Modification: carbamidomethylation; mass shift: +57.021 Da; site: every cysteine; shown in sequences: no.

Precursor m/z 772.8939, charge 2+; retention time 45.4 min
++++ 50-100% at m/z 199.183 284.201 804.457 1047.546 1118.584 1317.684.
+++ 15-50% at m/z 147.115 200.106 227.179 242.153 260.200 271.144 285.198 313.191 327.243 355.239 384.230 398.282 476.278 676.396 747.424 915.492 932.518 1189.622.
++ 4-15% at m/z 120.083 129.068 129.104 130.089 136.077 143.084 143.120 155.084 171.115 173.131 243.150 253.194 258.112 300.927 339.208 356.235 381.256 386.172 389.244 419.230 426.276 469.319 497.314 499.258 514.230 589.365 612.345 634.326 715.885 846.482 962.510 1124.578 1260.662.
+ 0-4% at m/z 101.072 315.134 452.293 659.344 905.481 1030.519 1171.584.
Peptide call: GLSYDYVLSQGQSK - 90%
Formula: C68H105N17O24 | Calculated mass: 1543.7518 Da | Precursor error: +13.9 ppm | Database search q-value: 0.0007 | Protein match: Putative 2-succinyl-6-hydroxy-2,4-cyclohexadiene-1-carboxylate synthase (menH, A0A7Z8CZD5) | Residues: 9-22 | Order not fixed by the main ion series: G1-L2, S3-Y4, D5-Y6, V7-L8, S9-Q10, G11-S13
Assignments:
101.072 → Imm-Q
129.104 → y1-H2O
130.089 → y1-NH3
136.077 → Imm-Y
143.120 → a2
147.115 → y1
171.115 → b2
419.230 → y4
634.326 → y6
846.482 → y8
1124.578 → y10
Likely co-fragmented peptide: ILGAAADQGASLSEIK (2+, m/z 772.43): b2 227.179, y2 260.200, b3 284.201, b4 355.239, y3 389.244, b5 426.276, y4 476.278, b6 497.314, y5 589.365, b7 612.345, y6 676.396, y8 804.457, y9 932.518, y10 1047.546, y11 1118.584, y12 1189.622, y13 1260.662, y14 1317.684

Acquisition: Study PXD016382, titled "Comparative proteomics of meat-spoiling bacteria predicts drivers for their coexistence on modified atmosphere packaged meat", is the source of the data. Sample conditions: material: bacterial cells; medium: meat simulation medium; time: exponential growth phase. Digestion was done with trypsin. Instrument: Q Exactive HF-X, HCD.